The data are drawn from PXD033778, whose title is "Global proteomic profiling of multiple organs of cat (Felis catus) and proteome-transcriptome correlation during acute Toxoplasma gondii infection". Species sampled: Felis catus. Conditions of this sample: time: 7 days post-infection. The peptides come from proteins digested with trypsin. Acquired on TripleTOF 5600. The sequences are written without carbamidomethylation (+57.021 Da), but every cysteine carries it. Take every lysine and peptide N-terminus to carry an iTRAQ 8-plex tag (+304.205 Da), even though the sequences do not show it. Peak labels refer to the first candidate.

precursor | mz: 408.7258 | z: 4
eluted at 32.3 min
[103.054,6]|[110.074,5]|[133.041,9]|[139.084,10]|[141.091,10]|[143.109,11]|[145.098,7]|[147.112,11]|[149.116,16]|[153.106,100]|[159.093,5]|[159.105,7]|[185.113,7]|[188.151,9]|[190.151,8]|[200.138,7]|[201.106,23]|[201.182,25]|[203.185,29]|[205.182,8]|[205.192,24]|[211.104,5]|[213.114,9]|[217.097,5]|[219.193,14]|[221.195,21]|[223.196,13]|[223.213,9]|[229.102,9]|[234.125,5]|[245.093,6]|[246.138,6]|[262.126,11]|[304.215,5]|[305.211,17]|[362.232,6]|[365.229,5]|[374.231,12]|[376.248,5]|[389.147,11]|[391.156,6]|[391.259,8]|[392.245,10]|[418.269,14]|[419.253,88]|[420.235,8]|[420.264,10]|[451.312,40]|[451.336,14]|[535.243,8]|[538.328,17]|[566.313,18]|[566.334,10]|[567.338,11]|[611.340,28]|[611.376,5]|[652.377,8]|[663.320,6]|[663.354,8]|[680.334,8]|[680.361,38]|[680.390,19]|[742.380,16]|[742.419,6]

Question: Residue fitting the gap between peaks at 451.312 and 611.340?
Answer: The residue mass of cysteine (C) with carbamidomethylation is 160.031, which matches the gap of 160.028.

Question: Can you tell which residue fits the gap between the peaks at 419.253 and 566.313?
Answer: The two peaks differ by 147.060; this matches phenylalanine (F), residue mass 147.068.

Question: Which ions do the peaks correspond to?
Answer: 451.312 -> y1 +K, 611.340 -> y2 +C, 742.380 -> y3 +M, 419.253 -> b1 +N, 566.313 -> b2 +F, 680.361 -> b3 +N, 391.259 -> a1, 538.328 -> a2, 652.377 -> a3, 133.041 -> immonium C(cam), 305.211 -> tag ion

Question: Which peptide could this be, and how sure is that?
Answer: NFNLPMCK
ID confidence: 0.99
Next best: none

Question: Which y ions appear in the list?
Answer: y1, y2 and y3.

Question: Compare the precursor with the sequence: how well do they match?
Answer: The calculated value is m/z 408.7269, and the resulting error is -2.7 ppm.

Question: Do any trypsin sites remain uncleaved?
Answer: No.